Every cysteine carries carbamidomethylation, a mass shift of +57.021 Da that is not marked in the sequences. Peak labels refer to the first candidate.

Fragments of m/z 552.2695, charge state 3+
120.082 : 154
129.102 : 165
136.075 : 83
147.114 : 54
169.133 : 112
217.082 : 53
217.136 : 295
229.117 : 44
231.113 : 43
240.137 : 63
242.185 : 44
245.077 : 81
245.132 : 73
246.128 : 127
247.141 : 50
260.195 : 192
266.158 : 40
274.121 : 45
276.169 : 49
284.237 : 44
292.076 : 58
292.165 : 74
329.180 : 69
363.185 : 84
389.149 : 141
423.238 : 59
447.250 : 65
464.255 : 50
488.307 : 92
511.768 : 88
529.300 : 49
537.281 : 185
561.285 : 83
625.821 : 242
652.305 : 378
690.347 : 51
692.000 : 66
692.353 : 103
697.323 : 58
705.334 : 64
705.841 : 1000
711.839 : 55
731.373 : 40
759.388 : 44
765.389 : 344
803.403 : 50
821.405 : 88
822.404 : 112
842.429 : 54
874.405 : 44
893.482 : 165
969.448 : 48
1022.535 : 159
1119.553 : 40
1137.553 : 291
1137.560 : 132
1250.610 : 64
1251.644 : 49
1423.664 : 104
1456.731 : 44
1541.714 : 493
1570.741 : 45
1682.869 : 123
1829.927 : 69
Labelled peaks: 120.082 imm(F); 217.082 int. DE-CO; 217.136 a2; 245.077 int. DE; 245.132 b2; 246.128 int. CL-CO; 274.121 int. CL; 276.169 y2; 389.149 int. CLD; 423.238 y3; 447.250 y7^2; 511.768 y8^2; 537.281 y4; 625.821 y10^2; 652.305 y5; 697.323 y11-NH3^2; 705.841 y11^2; 765.389 y6; 893.482 y7; 1022.535 y8; 1119.553 y9-H2O; 1137.553 y9; 1541.714 y12
Best candidate: IMCLDEKIDNFTR [firm]
Molecular formula: C70H115N19O23S2
Monoisotopic mass: 1653.7855 Da
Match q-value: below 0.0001
From protein: Testis specific 10 (TSGA10, A0A8D1HWX1)
Taxon: Sus scrofa
Residues the ladder does not order: T12-R13

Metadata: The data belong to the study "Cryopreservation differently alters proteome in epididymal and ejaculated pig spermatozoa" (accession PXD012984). This sample is of Sus scrofa domesticus origin. Conditions of this sample: material: spermatozoa. The proteins underwent trypsin digestion. Acquisition instrument: TripleTOF 5600.